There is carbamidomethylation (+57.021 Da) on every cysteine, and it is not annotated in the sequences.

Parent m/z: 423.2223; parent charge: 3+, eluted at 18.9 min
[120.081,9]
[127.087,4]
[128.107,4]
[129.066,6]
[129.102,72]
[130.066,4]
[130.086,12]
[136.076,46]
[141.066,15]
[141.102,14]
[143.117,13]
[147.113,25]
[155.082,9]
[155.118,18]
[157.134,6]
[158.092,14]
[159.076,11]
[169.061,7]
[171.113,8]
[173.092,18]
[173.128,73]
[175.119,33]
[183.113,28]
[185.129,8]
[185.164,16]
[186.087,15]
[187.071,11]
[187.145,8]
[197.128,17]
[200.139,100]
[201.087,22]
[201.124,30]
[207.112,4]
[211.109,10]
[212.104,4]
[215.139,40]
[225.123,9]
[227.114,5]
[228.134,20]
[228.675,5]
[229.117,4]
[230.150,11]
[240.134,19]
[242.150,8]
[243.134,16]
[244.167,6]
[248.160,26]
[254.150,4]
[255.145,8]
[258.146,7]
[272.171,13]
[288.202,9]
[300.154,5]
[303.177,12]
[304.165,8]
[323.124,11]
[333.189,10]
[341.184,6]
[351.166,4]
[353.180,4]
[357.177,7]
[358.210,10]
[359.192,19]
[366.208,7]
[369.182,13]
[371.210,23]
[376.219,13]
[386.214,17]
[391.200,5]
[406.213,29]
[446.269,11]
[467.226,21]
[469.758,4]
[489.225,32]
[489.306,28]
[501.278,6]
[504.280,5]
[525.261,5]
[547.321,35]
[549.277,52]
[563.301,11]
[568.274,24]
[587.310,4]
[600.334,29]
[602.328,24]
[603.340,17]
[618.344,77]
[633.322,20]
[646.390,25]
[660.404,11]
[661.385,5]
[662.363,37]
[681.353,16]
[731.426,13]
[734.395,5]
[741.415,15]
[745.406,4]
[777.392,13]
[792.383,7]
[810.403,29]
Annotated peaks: 175.12 y1+ +R, 304.17 y2+ +E, 467.23 y3+ +Y, 568.27 y4+ +T, 681.35 y5+ +L, 341.18 y5++, 810.40 y6+ +E, 469.76 y7++ +K, 201.12 b2+ +TV, 587.31 b5+ +EKE, 158.09 y1-NH3+, 792.38 y6-H2O+, 525.26 y8-H2O++, 183.11 b2-H2O+, 173.13 a2+, 136.08 imm. Y
Best match: TVEKELTYER
Conf.: 0.99
Modifications: none
Intensity explained: 21%
Observed mass: 1266.645 Da

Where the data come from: The proteins underwent trypsin digestion. Instrument: Q Exactive HF, HCD.